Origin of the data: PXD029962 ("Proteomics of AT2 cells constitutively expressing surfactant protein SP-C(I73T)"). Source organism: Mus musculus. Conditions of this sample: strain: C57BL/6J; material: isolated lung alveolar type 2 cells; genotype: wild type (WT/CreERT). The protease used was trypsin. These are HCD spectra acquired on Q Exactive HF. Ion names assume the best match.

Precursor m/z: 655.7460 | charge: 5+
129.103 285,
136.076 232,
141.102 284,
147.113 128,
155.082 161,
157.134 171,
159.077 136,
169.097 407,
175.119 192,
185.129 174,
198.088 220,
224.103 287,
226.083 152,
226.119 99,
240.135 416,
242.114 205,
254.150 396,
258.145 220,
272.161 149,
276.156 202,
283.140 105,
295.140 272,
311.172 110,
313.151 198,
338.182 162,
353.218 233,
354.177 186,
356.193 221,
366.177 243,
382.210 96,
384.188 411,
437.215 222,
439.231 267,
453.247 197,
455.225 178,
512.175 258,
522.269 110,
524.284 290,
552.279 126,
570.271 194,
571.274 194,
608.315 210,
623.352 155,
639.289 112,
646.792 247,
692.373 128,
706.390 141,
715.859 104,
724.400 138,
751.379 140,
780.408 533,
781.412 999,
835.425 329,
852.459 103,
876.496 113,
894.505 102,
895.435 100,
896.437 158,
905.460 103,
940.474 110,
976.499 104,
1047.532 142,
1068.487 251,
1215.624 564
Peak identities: 147.113 -> y1 +K, 276.156 -> y2 +E, 905.460 -> y7, 976.499 -> y8 +A, 1047.532 -> y9 +A, 1215.624 -> y11 +PA, 608.315 -> y11²⁺, 715.859 -> y14²⁺ +GSA, 751.379 -> y15²⁺ +A, 835.425 -> y17²⁺ +PA, 185.129 -> b2 +LA, 272.161 -> b3 +S, 724.400 -> b9, 894.505 -> b11 +VA, 129.103 -> y1-H2O, 258.145 -> y2-H2O, 254.150 -> b3-H2O, 353.218 -> b4-H2O, 706.390 -> b9-H2O, 876.496 -> b11-H2O, 157.134 -> a2, 224.103 -> internal-PGS-H2O, 226.119 -> internal-PAG, 240.135 -> internal-AAP, 242.114 -> internal-PGS, 283.140 -> internal-PAGG, 311.172 -> internal-AAPA, 313.151 -> internal-APGS, 354.177 -> internal-PAGGA, 384.188 -> internal-PGSAA, 453.247 -> internal-PAGGAV, 455.225 -> internal-PAAGSA
Sequence: LASVPAGGAVAVSAAPGSAAPAAGSAPAAAEEKKDEK
Confidence in the match: fairly high, 90%
Molecular formula: C140H232N40O50 | Calculated mass: 3273.6841 Da | Precursor mass error: +2.9 ppm | Matched intensity: 47% | Cleavages seen: 13 of 36 | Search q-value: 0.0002 | Precursor neutral mass: 3273.694 Da
Probably co-isolated: QNGDDPLMTYR, 2+, precursor 655.30. Ions: 175.119 -> y1, 338.182 -> y2, 439.231 -> y3, 570.271 -> y4, 780.408 -> y6, 895.435 -> y7